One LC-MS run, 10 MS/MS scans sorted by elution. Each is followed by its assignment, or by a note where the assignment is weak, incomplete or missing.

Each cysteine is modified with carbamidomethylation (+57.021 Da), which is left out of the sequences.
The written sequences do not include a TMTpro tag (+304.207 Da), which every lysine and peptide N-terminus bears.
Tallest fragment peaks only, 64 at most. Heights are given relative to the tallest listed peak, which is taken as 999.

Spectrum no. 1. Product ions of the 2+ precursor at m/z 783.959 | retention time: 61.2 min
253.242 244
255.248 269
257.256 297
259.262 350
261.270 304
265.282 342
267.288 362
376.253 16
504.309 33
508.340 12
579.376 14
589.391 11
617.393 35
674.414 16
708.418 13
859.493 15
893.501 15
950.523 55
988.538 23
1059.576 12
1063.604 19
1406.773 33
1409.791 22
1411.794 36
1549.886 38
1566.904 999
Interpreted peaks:
508.340 y2
579.376 y3
708.418 y4
893.501 y6
950.523 y7
1063.604 y8
376.253 b1
504.309 b2
617.393 b3
674.414 b4
859.493 b6
988.538 b7
1059.576 b8
589.391 a3
1566.904 parent
First choice: AQIGGQEAGK - very likely, 90%
Observed mass: 1565.903 Da

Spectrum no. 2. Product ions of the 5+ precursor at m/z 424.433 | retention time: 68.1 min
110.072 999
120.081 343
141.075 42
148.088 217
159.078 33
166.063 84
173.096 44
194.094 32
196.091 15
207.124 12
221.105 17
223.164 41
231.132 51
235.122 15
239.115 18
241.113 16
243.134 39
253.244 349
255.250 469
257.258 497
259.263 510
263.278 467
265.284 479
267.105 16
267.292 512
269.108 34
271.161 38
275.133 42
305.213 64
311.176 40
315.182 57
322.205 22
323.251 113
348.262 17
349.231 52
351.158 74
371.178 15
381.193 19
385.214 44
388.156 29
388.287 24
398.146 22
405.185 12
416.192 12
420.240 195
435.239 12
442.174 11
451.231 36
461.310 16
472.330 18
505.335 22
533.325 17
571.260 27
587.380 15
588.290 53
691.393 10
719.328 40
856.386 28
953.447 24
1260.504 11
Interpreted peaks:
451.231 y3
588.290 y4
719.328 y5
856.386 y6
953.447 y7
420.240 b1
533.325 b2
571.260 y4-NH3
351.158 y5-H2O 2+
505.335 a2
398.146 internal MHE
110.072 imm. H
120.081 imm. F
305.213 tag ion
First choice: DLEAKPHMHEFR - near certain, 99%
Observed mass: 2117.129 Da

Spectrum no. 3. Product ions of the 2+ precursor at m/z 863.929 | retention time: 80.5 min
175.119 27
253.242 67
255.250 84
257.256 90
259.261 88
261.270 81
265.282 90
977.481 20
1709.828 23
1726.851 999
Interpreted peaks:
175.119 y1
977.481 y8
1726.851 parent
First choice: LCGDTTLNNMQR - toss-up, 60%
Observed mass: 1725.843 Da

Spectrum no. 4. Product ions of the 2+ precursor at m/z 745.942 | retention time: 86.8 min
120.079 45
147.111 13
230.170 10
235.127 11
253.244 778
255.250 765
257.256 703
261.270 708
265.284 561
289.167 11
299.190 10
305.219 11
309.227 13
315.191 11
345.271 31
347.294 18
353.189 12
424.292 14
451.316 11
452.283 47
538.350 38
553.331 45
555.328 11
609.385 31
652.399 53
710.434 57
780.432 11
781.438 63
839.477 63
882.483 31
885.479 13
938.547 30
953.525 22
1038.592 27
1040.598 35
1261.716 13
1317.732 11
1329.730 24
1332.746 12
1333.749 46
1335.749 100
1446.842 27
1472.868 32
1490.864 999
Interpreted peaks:
451.316 y1
538.350 y2
609.385 y3
710.434 y4
839.477 y5
938.547 y6
452.283 b1
553.331 b2
652.399 b3
781.438 b4
882.483 b5
953.525 b6
424.292 a1
1490.864 parent
120.079 imm. F
First choice: FTVETASK - very likely, 90%
Observed mass: 1489.869 Da

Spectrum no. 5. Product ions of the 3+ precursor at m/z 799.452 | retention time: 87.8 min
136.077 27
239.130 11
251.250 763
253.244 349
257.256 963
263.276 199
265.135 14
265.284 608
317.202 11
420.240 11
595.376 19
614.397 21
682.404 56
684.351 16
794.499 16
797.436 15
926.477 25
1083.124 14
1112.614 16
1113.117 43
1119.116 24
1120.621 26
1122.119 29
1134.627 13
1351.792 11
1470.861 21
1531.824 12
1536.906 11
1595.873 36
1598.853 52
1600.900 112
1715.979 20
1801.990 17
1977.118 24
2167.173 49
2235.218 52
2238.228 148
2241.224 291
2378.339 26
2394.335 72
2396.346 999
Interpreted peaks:
595.376 y3
682.404 y4
614.397 y6 2+
1470.861 y8
1977.118 y12
420.240 b1
684.351 b3
797.436 b4
926.477 b5
1801.990 b10
2396.346 parent
136.077 imm. Y
First choice: DTYIENEKLSSGK - very likely, 90%
Observed mass: 2395.334 Da

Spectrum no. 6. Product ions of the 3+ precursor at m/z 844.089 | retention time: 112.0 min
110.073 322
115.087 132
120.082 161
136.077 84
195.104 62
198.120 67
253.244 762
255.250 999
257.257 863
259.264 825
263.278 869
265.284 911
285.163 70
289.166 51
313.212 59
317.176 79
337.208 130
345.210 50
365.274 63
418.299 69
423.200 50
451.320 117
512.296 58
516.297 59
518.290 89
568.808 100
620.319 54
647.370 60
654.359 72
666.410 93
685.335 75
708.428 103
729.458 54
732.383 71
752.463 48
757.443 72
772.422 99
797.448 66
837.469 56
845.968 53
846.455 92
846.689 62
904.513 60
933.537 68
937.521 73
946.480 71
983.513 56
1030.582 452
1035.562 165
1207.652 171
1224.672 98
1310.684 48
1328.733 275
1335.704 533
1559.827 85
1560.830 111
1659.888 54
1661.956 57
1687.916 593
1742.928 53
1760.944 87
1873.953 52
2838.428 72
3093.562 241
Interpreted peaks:
451.320 y1
666.410 y3
797.448 y4
983.513 y6
First choice: EANNCSSPAGALADAMSQK - very likely, 90%
Observed mass: 2529.245 Da

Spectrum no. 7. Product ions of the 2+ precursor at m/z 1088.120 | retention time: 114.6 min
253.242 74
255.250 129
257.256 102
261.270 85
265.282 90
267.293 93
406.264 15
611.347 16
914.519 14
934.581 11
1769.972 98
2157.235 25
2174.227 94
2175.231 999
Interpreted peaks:
611.347 y2
934.581 y5
1769.972 y14
406.264 b1
914.519 b7
2175.231 parent
First choice: TPPGVSAPTEPLLCK - very likely, 90%
Observed mass: 2174.225 Da

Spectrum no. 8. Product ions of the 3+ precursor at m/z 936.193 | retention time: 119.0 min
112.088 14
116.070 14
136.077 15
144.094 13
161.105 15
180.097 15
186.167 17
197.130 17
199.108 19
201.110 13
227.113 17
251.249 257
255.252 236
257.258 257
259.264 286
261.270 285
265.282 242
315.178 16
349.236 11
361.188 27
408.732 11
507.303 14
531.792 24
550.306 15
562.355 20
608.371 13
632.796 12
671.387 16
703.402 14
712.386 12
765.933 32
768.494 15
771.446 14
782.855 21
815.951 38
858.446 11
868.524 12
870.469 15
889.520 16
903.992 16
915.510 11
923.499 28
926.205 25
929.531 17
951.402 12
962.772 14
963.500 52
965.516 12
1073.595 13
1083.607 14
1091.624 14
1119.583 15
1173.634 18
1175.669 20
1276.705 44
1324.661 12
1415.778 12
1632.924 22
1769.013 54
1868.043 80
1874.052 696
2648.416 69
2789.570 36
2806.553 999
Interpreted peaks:
765.933 y10 2+
1173.634 y18 2+
562.355 b3
963.500 b7
1175.669 b9
1276.705 b10
1415.778 y9-H2O
2806.553 parent
112.088 imm. R-NH3
First choice: GVTGSQEVITPEIVPLDCKR - very likely, 90%
Observed mass: 2805.557 Da

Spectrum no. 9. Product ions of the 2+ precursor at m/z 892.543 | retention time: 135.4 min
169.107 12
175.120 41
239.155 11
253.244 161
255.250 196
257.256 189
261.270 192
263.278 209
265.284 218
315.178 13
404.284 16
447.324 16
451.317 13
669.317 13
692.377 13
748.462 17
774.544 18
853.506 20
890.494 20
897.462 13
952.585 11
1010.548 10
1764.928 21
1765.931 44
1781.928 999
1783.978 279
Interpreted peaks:
451.317 y1
774.544 y4
897.462 b5
1010.548 b6
First choice: NVSYEIPLLK - very likely, 90%
Observed mass: 1783.071 Da

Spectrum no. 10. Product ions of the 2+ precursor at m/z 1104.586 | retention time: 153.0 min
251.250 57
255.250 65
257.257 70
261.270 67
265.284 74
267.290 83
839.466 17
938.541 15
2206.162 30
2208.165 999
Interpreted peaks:
839.466 y9
938.541 y10
2208.165 parent
First choice: GVLSDFMTDVPVGPGVASR - toss-up, 60%
Observed mass: 2207.157 Da

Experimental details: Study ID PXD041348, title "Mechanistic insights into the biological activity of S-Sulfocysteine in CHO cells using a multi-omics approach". Origin (species): Cricetulus griseus. The study examines how S-sulfocysteine, a cysteine derivative used in feeds, is taken up and metabolized by antibody-producing CHO-K1 GS cells during a fed-batch process. Cells fed cysteine or S-sulfocysteine were sampled over culture days for metabolomics and TMT-based proteomics. These runs are high-pH fractions of one TMT-multiplexed day-10 proteome sample. Experimental condition: run type: fraction series; strain: CHO-K1 GS; material: cells; extract: tryptic peptides, high pH reversed-phase fraction; fraction: fraction 3. Proteolytic enzyme: trypsin. For these measurements the instrument was timsTOF Pro.